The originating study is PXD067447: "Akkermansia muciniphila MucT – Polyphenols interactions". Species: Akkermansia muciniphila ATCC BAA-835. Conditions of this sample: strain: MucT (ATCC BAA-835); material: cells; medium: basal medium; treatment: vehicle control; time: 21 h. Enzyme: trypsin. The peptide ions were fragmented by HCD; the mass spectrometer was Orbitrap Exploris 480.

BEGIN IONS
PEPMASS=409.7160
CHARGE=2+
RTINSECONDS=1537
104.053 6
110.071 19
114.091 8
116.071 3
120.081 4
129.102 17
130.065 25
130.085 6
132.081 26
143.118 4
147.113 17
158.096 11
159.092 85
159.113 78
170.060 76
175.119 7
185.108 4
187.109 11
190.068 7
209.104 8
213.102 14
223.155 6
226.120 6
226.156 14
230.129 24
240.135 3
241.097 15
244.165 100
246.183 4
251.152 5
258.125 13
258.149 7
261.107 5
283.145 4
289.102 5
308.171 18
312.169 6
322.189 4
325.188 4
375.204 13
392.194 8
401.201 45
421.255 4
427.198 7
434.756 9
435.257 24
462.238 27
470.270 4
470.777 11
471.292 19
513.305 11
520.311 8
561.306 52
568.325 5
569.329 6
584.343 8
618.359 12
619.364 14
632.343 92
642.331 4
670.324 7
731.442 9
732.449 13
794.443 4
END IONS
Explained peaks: 104.053 = M immonium; 129.102 = y1-H2O; 130.085 = y1-NH3; 147.113 = y1; 159.092 = W immonium; 159.113 = int. VS-CO; 187.109 = int. VS; 226.156 = y2-H2O; 230.129 = a2; 244.165 = y2; 258.125 = b2; 375.204 = y3; 401.201 = precursor-NH3²⁺; 462.238 = y4; 561.306 = y5; 632.343 = y6
Interpretation: WAVSMPK
Probability: 0.99
Other contenders: none in contention
Modifications: none
Chemical formula: C38H59N9O9S
Calculated monoisotopic mass: 817.4156 Da
Precursor error: +2.2 ppm
Intensity explained: 55%
Bonds covered: 6 of 6
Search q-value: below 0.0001
Protein match: Uncharacterized protein (Amuc_0513, B2UNY1)
Residues: 644-650
Organism: Akkermansia muciniphila
Stretches of unproven order: none